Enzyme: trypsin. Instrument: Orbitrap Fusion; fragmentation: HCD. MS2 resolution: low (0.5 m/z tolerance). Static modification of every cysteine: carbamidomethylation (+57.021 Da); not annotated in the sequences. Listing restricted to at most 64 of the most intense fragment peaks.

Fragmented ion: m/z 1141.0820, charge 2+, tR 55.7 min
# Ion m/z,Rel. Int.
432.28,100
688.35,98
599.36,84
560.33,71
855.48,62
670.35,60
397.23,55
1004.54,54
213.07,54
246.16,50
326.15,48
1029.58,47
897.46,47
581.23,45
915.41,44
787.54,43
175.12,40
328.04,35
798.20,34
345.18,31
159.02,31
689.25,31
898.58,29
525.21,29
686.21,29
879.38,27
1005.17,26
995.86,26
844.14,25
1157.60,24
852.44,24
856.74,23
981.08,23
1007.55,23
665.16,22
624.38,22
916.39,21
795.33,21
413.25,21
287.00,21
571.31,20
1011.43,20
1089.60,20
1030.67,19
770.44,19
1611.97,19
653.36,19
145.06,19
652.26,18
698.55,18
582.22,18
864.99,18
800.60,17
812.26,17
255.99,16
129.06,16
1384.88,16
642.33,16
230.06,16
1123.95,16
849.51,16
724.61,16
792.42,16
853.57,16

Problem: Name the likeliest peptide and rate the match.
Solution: GTDPDIAQVQVQNQVQQSVAR
Confidence in the match: near certain

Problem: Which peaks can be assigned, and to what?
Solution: b2 (159.02), y1 (175.12), y2 or a3 (246.16), b3-H2O (255.99), y3 (345.18), y4 (432.28), y5 (560.33), a6 (571.31), b6-H2O (581.23), b6-H2O+i (582.22), b6 (599.36), a7 (642.33), b7-H2O (652.26), b7 (670.35), y6 (688.35), y6+i (689.25), y7-NH3 or a8 (770.44), y7 (787.54), b9-H2O (879.38), b9 (897.46), b9+i (898.58), y8 (915.41), y8+i (916.39), y18²⁺ (1004.54), b10-H2O (1007.55), y9 (1029.58), y9+i (1030.67), y10 (1157.60), y12 (1384.88), y14 (1611.97)

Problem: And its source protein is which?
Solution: Efflux pump membrane transporter (HKX05_08060, A0A7Y7UQU6, Sphingomonas sanguinis), residues 98 to 118; number of other genes with the same peptide: 4.